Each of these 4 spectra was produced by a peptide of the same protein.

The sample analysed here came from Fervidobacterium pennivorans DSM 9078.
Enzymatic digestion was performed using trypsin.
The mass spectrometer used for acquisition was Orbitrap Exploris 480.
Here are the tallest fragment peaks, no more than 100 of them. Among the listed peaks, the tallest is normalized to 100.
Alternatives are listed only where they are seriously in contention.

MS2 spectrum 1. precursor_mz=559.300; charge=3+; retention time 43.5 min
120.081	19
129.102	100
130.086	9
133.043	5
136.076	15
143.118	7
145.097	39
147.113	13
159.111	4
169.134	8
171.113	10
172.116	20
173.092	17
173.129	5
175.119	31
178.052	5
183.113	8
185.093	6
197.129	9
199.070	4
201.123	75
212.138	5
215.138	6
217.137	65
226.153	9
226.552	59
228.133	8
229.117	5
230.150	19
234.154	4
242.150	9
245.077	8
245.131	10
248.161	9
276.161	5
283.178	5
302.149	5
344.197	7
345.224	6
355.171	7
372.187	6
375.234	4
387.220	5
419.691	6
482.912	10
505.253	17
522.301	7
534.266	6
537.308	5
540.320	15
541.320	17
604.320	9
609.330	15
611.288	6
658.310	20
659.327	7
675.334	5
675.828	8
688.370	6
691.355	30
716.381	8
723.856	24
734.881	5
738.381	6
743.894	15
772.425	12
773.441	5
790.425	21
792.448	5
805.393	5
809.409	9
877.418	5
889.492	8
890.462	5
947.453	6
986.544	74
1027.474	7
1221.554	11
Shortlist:
1. MIESTKPVVSVC[Carbamidomethyl]AVR (0.99)
Annotated peaks:
* 133.043 = imm. C(cam)
* 175.119 = y(1)
* 217.137 = a(2)
* 245.131 = b(2)
* 345.224 = y(3)
* 505.253 = y(4)
* 604.320 = y(5)
* 691.355 = y(6)
* 716.381 = y(13)++
* 790.425 = y(7)
* 889.492 = y(8)
* 986.544 = y(9)

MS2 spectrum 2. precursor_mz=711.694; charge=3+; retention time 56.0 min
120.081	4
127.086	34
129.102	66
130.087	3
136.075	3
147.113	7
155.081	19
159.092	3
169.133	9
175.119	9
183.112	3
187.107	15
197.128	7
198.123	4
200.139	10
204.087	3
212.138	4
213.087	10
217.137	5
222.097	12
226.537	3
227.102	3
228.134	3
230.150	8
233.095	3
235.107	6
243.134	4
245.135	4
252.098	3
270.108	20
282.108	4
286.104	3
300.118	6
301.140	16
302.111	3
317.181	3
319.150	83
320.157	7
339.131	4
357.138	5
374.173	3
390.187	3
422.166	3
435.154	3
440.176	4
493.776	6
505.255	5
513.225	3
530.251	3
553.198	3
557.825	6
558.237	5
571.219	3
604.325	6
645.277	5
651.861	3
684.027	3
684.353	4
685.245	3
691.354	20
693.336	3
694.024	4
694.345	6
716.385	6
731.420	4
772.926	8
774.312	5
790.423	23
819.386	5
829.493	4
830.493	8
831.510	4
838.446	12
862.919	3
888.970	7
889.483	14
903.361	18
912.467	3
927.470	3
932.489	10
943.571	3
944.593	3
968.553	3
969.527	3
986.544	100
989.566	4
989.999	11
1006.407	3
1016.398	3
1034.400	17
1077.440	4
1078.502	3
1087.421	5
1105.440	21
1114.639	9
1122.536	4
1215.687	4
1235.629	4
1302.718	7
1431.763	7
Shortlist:
1. GPDSTMIESTKPVVSVC[Carbamidomethyl]AVR (0.99)
Annotated peaks:
* 127.086 = a(2)
* 155.081 = b(2)
* 169.133 = int(PV-CO)
* 175.119 = y(1)
* 187.107 = int(VS)
* 197.128 = int(PV)
* 212.138 = int(TK-H2O)
* 213.087 = int(PD)
* 230.150 = int(TK)
* 233.095 = int(TM)
* 243.134 = int(IE)
* 252.098 = b(3)-H2O
* 270.108 = b(3)
* 282.108 = int(PDS-H2O)
* 300.118 = int(PDS)
* 317.181 = int(STK)
* 339.131 = b(4)-H2O
* 357.138 = b(4)
* 374.173 = int(MIE)
* 435.154 = int(DSTM)
* 440.176 = b(5)-H2O
* 493.776 = y(9)++
* 505.255 = y(4)
* 557.825 = y(10)++
* 571.219 = b(6)-H2O
* 604.325 = y(5)
* 651.861 = y(12)++
* 691.354 = y(6)
* 716.385 = y(13)++
* 772.926 = y(14)++
* 790.423 = y(7)
* 838.446 = y(15)++
* 888.970 = y(16)++
* 889.483 = y(8)
* 932.489 = y(17)++
* 969.527 = y(9)-NH3
* 986.544 = y(9)
* 989.999 = y(18)++
* 1114.639 = y(10)
* 1215.687 = y(11)
* 1302.718 = y(12)
* 1431.763 = y(13)

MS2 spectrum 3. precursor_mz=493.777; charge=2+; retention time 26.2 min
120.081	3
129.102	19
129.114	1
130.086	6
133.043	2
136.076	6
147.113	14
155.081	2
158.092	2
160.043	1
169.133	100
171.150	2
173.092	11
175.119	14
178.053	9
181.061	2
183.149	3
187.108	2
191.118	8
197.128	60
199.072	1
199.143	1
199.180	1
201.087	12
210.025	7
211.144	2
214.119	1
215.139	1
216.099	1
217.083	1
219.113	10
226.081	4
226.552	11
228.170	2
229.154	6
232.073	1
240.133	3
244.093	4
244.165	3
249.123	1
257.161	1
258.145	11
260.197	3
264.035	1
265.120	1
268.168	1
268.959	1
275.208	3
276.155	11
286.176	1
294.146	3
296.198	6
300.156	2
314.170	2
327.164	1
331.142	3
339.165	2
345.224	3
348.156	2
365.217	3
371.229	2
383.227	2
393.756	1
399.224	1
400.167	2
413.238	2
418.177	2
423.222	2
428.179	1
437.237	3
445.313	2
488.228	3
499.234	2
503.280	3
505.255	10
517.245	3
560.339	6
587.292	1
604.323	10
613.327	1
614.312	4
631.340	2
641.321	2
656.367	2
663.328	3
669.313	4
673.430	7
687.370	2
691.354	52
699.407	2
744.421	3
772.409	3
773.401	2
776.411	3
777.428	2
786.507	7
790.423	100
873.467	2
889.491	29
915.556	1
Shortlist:
1. PVVSVC[Carbamidomethyl]AVR (0.99)
Annotated peaks:
* 129.114 = imm. R
* 133.043 = imm. C(cam)
* 158.092 = y(1)-NH3
* 169.133 = a(2)
* 171.150 = int(VV-CO)
* 175.119 = y(1)
* 187.108 = int(VS)
* 197.128 = b(2)
* 199.143 = int(VV)
* 232.073 = int(C[Carbamidomethyl]A)
* 257.161 = y(2)-NH3
* 286.176 = int(VVS)
* 296.198 = b(3)
* 331.142 = int(VC[Carbamidomethyl]A)
* 345.224 = y(3)
* 365.217 = b(4)-H2O
* 383.227 = b(4)
* 418.177 = int(SVC[Carbamidomethyl]A)
* 488.228 = y(4)-NH3
* 505.255 = y(4)
* 587.292 = y(5)-NH3
* 604.323 = y(5)
* 691.354 = y(6)
* 772.409 = y(7)-H2O
* 773.401 = y(7)-NH3
* 790.423 = y(7)
* 889.491 = y(8)

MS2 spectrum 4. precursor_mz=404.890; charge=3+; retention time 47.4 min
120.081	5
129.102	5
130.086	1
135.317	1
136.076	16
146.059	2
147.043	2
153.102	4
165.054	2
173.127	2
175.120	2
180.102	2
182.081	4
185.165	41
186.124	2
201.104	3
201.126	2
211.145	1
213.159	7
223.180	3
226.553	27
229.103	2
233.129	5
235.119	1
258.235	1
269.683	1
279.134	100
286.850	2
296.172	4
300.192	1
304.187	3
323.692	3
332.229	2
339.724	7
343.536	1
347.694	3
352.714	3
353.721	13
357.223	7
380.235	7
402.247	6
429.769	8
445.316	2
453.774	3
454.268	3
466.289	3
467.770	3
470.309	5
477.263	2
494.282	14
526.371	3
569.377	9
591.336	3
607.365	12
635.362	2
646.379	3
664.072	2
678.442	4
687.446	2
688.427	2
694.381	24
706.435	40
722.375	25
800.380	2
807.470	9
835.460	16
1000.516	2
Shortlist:
1. VISIRHPMPY (0.99)
Annotated peaks:
* 136.076 = imm. Y
* 182.081 = y(1)
* 185.165 = a(2)
* 213.159 = b(2)
* 235.119 = int(HP)
* 279.134 = y(2)
* 300.192 = b(3)
* 353.721 = b(6)++
* 357.223 = int(SIR)
* 402.247 = b(7)++
* 467.770 = b(8)++
* 470.309 = int(ISIR)
* 494.282 = int(SIRH)
* 569.377 = b(5)
* 678.442 = a(6)
* 688.427 = b(6)-H2O
* 706.435 = b(6)
* 800.380 = y(6)

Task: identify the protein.
GTPase (Ferpe_0985, H9UC52).

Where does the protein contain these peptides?
GPDSTMIESTKPVVSVCAVR (112-131), MIESTKPVVSVCAVR (117-131), PVVSVCAVR (123-131), VISIRHPMPY (154-163).

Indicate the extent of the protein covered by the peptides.
30 of the 447 residues, or 7%.